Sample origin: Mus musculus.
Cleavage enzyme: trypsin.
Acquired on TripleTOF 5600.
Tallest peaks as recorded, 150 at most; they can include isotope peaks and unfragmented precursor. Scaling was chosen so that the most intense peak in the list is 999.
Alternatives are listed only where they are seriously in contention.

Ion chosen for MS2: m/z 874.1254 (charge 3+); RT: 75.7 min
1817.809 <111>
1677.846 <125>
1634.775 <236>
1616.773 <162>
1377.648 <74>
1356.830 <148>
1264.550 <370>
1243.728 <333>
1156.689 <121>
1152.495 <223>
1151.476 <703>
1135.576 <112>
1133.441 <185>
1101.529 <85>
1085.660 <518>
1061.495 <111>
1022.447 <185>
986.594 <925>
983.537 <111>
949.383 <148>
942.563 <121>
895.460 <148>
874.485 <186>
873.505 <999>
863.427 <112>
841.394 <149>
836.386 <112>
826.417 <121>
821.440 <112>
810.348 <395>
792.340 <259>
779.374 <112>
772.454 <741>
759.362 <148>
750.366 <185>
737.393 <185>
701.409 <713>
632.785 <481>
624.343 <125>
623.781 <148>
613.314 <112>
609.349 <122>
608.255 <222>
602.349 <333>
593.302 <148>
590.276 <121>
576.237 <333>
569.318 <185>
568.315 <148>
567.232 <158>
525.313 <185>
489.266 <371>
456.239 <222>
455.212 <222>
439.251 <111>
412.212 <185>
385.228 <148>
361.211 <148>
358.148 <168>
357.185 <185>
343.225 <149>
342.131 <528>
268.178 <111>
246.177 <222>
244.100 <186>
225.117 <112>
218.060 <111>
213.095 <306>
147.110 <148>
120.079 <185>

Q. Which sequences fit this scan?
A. GC[+57.0215]FKDTTPDELLSAVLTAVLQDVK
Probability correct: 0.99
Other contenders: none close

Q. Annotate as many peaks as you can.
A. 147.110 = y1; 246.177 = y2; 361.211 = y3; 489.266 = y4; 602.349 = y5; 701.409 = y6; 772.454 = y7; 986.594 = y9; 1085.660 = y10; 1156.689 = y11; 1243.728 = y12; 1356.830 = y13; 218.060 = b2; 608.255 = b5; 810.348 = b7; 1151.476 = b10; 576.237 = b10++; 1264.550 = b11; 632.785 = b11++; 1377.648 = b12; 1634.775 = b15; 792.340 = b7-H2O; 1133.441 = b10-H2O; 567.232 = b10-H2O++; 623.781 = b11-H2O++; 759.362 = b14-H2O++; 1616.773 = b15-H2O; 342.131 = PDE internal; 455.212 = PDEL internal; 120.079 = F immonium